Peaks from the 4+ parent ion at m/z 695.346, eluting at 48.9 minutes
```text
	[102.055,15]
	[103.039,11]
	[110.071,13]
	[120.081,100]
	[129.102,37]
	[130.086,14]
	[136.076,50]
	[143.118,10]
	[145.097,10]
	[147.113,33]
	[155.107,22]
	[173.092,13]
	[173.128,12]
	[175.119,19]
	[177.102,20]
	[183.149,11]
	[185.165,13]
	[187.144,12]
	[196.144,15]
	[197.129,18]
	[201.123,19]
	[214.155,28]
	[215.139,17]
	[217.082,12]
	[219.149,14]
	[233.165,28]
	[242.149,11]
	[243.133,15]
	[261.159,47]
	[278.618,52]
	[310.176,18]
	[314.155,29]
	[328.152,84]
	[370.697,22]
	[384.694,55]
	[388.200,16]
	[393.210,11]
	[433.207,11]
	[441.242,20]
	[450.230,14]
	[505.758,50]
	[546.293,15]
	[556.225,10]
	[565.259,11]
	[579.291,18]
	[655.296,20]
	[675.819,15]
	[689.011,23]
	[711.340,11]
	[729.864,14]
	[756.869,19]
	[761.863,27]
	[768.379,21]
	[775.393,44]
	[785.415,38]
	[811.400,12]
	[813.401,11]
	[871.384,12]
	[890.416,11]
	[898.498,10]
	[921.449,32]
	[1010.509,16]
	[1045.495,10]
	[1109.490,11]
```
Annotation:
Imm-F 120.081
b5++ 328.152
b6++ 384.694
b4++ 278.618
b8++ 505.758
Imm-Y 136.076
y1-H2O 129.102
y1 147.113
y14++ 761.863
b6 768.379
b5 655.296
int VT 201.123
b9++ 579.291
y2 310.176
int IT-H2O 197.129
int IT 215.139
b8 1010.509
Imm-E 102.055
y12++ 675.819
int LE 243.133
y1-NH3 130.086
y14-CH4SO++ 729.864
int TA 173.092
Imm-H 110.071
int IT-CO 187.144
y7 871.384
int VT-CO 173.128
y15++ 811.400
y9 1109.490
int AGI 242.149
y13++ 711.340
y9-CH4SO 1045.495
b4 556.225
int TA-CO 145.097
Call: RDHM[+15.9949]VLLEFVTAAGITHGM[+15.9949]DELYK - confident
PTMs: oxidation on M4 and oxidation on M19 | Elemental formula: C122H192N32O38S2

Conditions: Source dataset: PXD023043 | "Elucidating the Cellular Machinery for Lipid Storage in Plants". Derived from Nicotiana benthamiana. Experimental condition: material: leaf GFP affinity capture eluate; extract: GFP-Trap pull-down, in-gel trypsin digest. The peptides come from proteins digested with trypsin. Note that the instrument was Q Exactive.